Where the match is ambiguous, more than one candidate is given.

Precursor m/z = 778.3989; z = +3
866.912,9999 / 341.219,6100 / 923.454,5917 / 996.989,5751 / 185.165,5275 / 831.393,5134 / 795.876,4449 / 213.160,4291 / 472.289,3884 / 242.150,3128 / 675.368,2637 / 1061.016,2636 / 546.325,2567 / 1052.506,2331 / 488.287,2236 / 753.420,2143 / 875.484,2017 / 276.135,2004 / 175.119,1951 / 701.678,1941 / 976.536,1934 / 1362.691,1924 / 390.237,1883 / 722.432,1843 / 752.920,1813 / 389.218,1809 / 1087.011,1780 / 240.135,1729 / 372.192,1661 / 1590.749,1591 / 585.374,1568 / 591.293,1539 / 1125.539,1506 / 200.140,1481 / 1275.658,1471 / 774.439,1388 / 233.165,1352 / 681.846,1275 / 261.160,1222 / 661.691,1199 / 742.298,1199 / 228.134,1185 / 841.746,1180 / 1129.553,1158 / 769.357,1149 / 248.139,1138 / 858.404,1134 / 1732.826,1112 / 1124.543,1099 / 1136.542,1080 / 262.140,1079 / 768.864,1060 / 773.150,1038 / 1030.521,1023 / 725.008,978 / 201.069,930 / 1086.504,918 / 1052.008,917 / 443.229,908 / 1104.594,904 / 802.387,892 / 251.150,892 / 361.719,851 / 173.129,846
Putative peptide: VLQFIAAC[Nethylmaleimide]SGNQTTVEGVKDK
How sure: 0.99
Modified residues: N-ethylmaleimide on C8
Mass error: +0.7 ppm
Intensity explained: 67%
Backbone bonds with an ion: 16 of 20
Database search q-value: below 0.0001
Order not shown by the fragments: V1-L2, G10-N11, G17-V18, D20-K21
Assignments:
m/z 262.140: y2
m/z 390.237: y3
m/z 546.325: y5
m/z 675.368: y6
m/z 774.439: y7
m/z 875.484: y8
m/z 976.536: y9
m/z 1104.594: y10
m/z 1275.658: y12
m/z 1362.691: y13
m/z 681.846: y13^2+
m/z 1590.749: y14
m/z 795.876: y14^2+
m/z 831.393: y15^2+
m/z 1732.826: y16
m/z 866.912: y16^2+
m/z 923.454: y17^2+
m/z 996.989: y18^2+
m/z 1061.016: y19^2+
m/z 213.160: b2
m/z 341.219: b3
m/z 488.287: b4
m/z 858.404: y16-NH3^2+
m/z 1052.008: y19-H2O^2+
m/z 1052.506: y19-NH3^2+
m/z 185.165: a2
m/z 233.165: int. FI-CO
m/z 242.150: int. LQ
m/z 248.139: int. QF-CO
m/z 261.160: int. FI
m/z 276.135: int. QF
m/z 389.218: int. LQF
Further peaks fit a co-eluting peptide: GYRKEDFLDYGEKPVNSGDVLHLPTVR [z=4] - y1 175.119, y4 472.289, y5 585.374, y6 722.432, b9 1124.543

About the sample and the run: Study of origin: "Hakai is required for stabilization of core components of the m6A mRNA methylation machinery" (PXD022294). The sample was obtained from Drosophila melanogaster. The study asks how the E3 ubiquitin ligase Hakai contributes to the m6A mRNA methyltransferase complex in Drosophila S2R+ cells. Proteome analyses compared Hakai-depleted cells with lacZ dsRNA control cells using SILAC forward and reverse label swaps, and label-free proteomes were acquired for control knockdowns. Conditions of this sample: strain: S2R+; material: cells; genotype: control knockdown (lacZ dsRNA). The proteins were cleaved with trypsin. Instrument and fragmentation method: Q Exactive Plus, HCD.